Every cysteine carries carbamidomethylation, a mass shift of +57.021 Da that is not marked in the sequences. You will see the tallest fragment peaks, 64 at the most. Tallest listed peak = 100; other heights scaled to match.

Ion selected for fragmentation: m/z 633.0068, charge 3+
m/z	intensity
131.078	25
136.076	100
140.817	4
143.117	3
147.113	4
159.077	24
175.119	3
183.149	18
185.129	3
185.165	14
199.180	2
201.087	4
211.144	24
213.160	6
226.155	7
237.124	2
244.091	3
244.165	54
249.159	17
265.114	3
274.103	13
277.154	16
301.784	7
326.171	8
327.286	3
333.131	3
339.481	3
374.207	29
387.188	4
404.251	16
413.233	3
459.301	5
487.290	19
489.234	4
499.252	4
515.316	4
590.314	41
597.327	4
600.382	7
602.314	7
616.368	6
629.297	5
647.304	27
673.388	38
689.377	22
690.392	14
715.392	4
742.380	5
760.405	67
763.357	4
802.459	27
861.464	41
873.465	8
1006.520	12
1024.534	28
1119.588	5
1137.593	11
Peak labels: {"y1 +K": 147.113, "y2 +P": 244.165, "y5 +TGL": 515.316, "y6 +T": 616.368, "y7 +G": 673.388, "y9 +TS": 861.464, "y10 +Y": 1024.534, "b2 +SA": 159.077, "b3 +D": 274.103, "b6 +PIY": 647.304, "b8 +II": 873.465, "b10 +YT": 1137.593, "y2-H2O": 226.155, "y5-H2O++": 249.159, "y10-H2O": 1006.520, "b6-H2O": 629.297, "b7-H2O": 742.380, "b10-H2O": 1119.588, "int PI-CO": 183.149, "int PI": 211.144, "int IY": 277.154, "int DPI": 326.171, "int PIY": 374.207, "int PIYI": 487.290, "int DPIY": 489.234, "imm(Y)": 136.076}
Interpretation: SADPIYIIYTSGTTGLPK, probability 99%
Modifications: none; Chemical formula: C87H137N19O28; Precursor error: +5.5 ppm; Bonds covered: 11 of 17; Protein match: Uncharacterized protein (SMACR_06580, A0A8S8ZPQ5); Protein's organism: Sordaria macrospora; Observed mass: 1895.999 Da; Order not fixed by the main ion series: S1-A2, P4-Y6, T14-L16

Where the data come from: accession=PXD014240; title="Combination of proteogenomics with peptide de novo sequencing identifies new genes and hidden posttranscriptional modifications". Organism(s): Sordaria macrospora. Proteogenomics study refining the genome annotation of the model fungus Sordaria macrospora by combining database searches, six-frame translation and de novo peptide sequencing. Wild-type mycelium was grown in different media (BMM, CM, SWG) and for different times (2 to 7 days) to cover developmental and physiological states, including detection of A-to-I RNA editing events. Sample details: strain: R19027 (wild type); genotype: wild type; genome: PRJNA391581; material: mycelium; time: 7 days; medium: BMM liquid medium; method: trypsin digestion, pH 8. Proteins were proteolysed with trypsin.